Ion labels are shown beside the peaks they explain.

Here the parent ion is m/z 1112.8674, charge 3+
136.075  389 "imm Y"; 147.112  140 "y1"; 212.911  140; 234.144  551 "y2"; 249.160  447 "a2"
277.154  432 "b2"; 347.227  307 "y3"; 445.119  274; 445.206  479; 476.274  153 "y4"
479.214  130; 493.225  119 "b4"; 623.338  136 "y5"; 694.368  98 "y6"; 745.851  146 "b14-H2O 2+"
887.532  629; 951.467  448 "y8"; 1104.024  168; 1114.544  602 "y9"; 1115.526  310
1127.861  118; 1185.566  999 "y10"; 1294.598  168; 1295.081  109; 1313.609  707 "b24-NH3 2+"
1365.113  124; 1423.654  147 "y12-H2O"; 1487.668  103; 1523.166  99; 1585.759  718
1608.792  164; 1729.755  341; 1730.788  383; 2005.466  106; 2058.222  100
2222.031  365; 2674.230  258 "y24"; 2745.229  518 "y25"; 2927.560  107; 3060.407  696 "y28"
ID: YLSEVASGENKQTTVSNSQQAYQEAFEISK (90%)
Mods: none; Intensity explained: 59%; Bonds covered: 13 of 29; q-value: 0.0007; From protein: 14-3-3 protein beta/alpha (Ywhab, Q9CQV8); Observed mass: 3335.580 Da; Residues whose order the peaks leave open: Y1-L2, S3-E4, S7-Q20, Q23-E24

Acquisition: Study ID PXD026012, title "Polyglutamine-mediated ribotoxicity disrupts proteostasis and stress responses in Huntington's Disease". Organisms in this study: Homo sapiens and Mus musculus. Experimental condition: method: HCD, Orbitrap MS/MS peak list (MaxQuant). The protein sample was treated with trypsin for digestion. These are deconvoluted peaks, so an ion of higher charge, the precursor included, can appear at its 1+ m/z.